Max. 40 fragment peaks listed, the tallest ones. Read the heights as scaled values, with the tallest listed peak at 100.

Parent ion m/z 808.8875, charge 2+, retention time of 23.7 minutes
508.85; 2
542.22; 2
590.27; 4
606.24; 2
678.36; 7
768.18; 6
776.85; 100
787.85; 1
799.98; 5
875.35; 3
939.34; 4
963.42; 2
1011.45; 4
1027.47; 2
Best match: (tmt)-M(ox)NDSMDTSNK(tmt), outside chance, 35% / (tmt)-MNDSM(ox)DTSNK(tmt), outside chance, 25% / something unlisted, uncertain, 40%
Peaks accounted for, taking the likeliest candidate:
* 606.24 = b(3)
* 678.36 = y(4)
* 799.98 = p-H2O(2+)
* 939.34 = b(6)
* 1011.45 = y(7)

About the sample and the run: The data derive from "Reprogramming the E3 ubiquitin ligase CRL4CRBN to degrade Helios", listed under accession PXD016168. Species: Homo sapiens. Digestion protease: trypsin. For these measurements the instrument was Orbitrap Fusion Lumos and fragmentation was done by CID. The fragment scans are low resolution (about ±0.5 m/z).